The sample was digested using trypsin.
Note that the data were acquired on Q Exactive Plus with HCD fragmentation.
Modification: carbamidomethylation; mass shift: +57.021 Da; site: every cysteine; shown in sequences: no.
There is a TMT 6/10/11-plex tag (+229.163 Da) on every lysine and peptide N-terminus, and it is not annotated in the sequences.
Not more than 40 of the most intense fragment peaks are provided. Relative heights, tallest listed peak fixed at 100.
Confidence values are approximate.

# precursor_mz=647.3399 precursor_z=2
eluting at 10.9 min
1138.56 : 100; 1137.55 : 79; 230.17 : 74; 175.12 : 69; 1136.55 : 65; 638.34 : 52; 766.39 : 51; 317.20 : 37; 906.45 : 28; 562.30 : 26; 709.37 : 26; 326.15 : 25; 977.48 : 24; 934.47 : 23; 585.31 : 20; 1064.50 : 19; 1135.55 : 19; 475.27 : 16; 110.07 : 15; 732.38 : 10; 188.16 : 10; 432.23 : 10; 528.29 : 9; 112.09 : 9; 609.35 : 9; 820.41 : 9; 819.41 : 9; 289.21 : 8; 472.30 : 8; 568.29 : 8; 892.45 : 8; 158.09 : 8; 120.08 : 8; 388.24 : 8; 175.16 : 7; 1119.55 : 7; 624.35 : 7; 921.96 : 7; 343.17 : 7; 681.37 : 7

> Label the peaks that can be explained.
ion	m/z
y1 +R	175.12
y5	528.29
y6 +G	585.31
y7 +F	732.38
y8 +S	819.41
y9 +S	906.45
y10 +A	977.48
b1 +S	317.20
b2 +A	388.24
b3 +S	475.27
b4 +S	562.30
b5 +F	709.37
b6 +G	766.39
b8 +PA	934.47
b10 +GQ	1119.55
y1-NH3	158.09
y3-NH3	343.17
y6-NH3	568.29
a1	289.21
p-H2O++	638.34
Imm-R-NH3	112.09
Imm-F	120.08
whole tag	230.17
y8 isotope	820.41

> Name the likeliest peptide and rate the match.
SASSFGPAGQR
Chance of being right: 99%
Other candidates: -